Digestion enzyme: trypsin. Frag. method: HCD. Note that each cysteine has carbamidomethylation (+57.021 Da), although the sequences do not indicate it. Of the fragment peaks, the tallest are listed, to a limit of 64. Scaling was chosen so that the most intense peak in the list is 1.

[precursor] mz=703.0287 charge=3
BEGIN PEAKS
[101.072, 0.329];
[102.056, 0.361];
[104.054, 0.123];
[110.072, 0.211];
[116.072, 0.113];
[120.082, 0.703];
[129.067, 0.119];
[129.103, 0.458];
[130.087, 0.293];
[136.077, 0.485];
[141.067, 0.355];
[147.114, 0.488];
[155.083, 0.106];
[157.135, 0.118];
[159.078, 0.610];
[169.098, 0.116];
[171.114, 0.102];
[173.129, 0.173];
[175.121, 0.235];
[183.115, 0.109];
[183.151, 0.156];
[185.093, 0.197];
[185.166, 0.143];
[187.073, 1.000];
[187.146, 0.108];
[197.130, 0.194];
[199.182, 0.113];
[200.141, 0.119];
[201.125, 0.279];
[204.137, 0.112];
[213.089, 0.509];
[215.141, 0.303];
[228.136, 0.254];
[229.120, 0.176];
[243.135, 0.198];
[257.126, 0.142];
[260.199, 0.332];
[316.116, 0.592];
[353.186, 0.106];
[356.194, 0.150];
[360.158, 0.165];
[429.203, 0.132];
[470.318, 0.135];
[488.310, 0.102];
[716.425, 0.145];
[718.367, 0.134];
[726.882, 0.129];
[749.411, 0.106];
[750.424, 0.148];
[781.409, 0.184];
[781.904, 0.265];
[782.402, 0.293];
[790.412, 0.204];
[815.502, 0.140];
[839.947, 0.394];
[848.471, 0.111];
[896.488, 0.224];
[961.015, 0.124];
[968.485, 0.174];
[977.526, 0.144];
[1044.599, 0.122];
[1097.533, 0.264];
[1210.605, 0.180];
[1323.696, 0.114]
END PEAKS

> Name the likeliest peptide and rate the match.
GEEIVQQLIENSTTFRDK
Estimated probability: 99%

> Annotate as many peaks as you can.
101.07: imm Q, 102.06: imm E, 120.08: imm F, 129.10: y(1)-H2O, 130.09: y(1)-NH3, 147.11: y(1), 159.08: a(2), 187.07: b(2), 316.12: b(3), 356.19: int VQQ, 429.20: b(4), 781.41: y(13)-H2O²⁺, 781.90: y(13)-NH3²⁺, 782.40: y(13)-NH3²⁺ M+1, 790.41: y(13)²⁺, 839.95: y(14)²⁺, 896.49: y(15)²⁺, 961.02: y(16)²⁺, 968.49: y(8), 1097.53: y(9), 1210.61: y(10), 1323.70: y(11)

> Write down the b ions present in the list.
b2, b3 and b4.

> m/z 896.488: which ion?
It is y(15)²⁺ at m/z 896.488: the last 15 residues (IVQQLIENSTTFRDK), charge 2+.